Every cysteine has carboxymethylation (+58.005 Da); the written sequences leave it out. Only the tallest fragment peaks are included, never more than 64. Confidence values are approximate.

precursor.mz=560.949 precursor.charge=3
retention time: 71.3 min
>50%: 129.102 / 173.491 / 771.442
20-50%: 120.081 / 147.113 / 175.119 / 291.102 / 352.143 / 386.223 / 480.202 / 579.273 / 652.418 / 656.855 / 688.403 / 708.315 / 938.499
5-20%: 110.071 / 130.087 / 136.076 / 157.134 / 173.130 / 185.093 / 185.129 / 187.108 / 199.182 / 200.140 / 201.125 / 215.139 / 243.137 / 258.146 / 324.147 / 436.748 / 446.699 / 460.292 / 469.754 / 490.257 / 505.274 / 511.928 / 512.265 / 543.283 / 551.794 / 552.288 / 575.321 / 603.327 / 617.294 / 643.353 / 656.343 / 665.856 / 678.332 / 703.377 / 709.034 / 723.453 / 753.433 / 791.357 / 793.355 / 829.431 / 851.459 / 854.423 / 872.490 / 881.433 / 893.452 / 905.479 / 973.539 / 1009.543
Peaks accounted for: y1 +K at 147.113 | y6 at 771.442 | y6^2 at 386.223 | y7 +T at 872.490 | y7^2 at 436.748 | y8 +T at 973.539 | y9^2 +E at 551.794 | b2 +[Formyl]-WH at 352.143 | b3 +Q at 480.202 | b4 +V at 579.273 | b5 +E at 708.315 | y1-H2O at 129.102 | y1-NH3 at 130.087 | y2-H2O at 258.146 | y6-H2O at 753.433 | b6-H2O at 791.357 | b7-H2O^2 at 446.699 | a2 at 324.147 | imm H at 110.071
Best candidate: [Formyl]-WHQVETTPLREEK - 0.90
Formula: C74H113N21O24; Bond coverage: 7 of 12; Protein's organism: Homo sapiens; Residues whose order the peaks leave open: W1-H2, P8-E12

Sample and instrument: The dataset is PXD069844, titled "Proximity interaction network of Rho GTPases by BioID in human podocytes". The sample was obtained from Homo sapiens. The sample: material: immortalized podocytes, streptavidin pulldown; treatment: BioID bait Cdc42; genotype: wild type. Protease used: trypsin. Measurements were performed with Orbitrap Fusion as the instrument.